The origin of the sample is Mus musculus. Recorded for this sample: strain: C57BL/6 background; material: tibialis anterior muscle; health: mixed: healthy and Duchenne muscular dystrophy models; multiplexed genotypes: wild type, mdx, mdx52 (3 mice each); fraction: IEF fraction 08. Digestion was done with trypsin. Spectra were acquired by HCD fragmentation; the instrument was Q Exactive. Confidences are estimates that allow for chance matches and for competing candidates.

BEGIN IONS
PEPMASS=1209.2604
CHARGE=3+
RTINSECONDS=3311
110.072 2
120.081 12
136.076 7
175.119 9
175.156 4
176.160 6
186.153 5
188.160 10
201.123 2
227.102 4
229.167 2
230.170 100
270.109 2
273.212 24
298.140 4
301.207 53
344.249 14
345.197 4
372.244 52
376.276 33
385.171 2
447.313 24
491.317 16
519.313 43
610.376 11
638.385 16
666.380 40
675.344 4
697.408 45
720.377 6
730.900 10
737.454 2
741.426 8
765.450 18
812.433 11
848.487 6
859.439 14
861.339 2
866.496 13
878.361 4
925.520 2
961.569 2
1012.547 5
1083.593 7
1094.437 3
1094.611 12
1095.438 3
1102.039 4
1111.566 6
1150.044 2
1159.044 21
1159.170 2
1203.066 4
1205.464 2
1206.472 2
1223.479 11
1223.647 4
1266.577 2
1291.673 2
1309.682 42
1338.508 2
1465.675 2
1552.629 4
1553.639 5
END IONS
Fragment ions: tag ion (230.17); b1 (301.21); b2 (372.24); y4 (697.41); b3 (519.31); y10 (1309.68); b4 (666.38); y1 (376.28); a1 (273.21); y2 (447.31); b18++ (1159.04); b5 (765.45); a3 (491.32); a4 (638.39); a2 (344.25); b6 (866.50); immonium F (120.08); b8 (1094.61); y3 (610.38); y5 (812.43); immonium Y (136.08); y8 (1083.59); b6-H2O (848.49); y7 (1012.55); internal-PEA (298.14); b9 (1223.65); internal-PE (227.10); y10-H2O (1291.67); y20++ (1266.58); b18-H2O++ (1150.04); internal-VT (201.12); internal-PEAS (385.17); b7-H2O (961.57); y6 (925.52); a5 (737.45)
Putative peptide: [TMT6plex]-AAFFVTLDESEQGYREEDPEASIDSYAK[TMT6plex]
Assignment confidence: very high, 99%
Other contenders: none
PTMs: a TMT 6/10/11-plex tag on the N-terminus and a TMT 6/10/11-plex tag on K28; Molecular formula: C155[13C]8H243N35[15N]2O56; Monoisotopic mass: 3624.7513 Da; Explained intensity: 82%; Backbone bonds with an ion: 17 of 27; Measured neutral mass: 3624.759 Da